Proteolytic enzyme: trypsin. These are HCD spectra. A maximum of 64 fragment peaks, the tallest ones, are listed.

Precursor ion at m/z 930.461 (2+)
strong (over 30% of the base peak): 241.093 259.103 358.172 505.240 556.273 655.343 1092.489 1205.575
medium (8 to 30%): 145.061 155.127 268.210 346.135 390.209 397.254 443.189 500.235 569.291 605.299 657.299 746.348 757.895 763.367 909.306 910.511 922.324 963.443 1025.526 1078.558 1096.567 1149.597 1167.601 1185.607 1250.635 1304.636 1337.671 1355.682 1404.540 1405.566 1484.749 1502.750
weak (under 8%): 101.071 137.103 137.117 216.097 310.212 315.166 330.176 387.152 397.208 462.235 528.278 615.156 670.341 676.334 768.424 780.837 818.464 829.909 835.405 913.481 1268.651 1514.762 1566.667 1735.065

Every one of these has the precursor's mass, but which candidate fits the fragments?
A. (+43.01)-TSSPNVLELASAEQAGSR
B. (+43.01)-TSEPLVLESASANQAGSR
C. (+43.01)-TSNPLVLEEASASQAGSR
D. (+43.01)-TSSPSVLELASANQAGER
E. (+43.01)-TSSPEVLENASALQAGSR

C, peptide (+43.01)-TSNPLVLEEASASQAGSR.

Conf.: 90%
Also possible: (+43.01)-TNSPLVLEEASASQAGSR (confidence 5%)
Explained peaks, assuming the first: Q immonium at 101.071; b1 at 145.061; internal AGS at 216.097; internal PLV at 310.212; b3 at 346.135; internal ASQA at 358.172; y4 at 390.209; b4 at 443.189; a5 at 528.278; b5 at 556.273; y6 at 605.299; b6 at 655.343; y7 at 676.334; y8-NH3 at 746.348; y15 2+ at 757.895; y8 at 763.367; b7 at 768.424; y10 at 963.443; y11 at 1092.489; y12 at 1205.575; y13 at 1304.636; y15 at 1514.762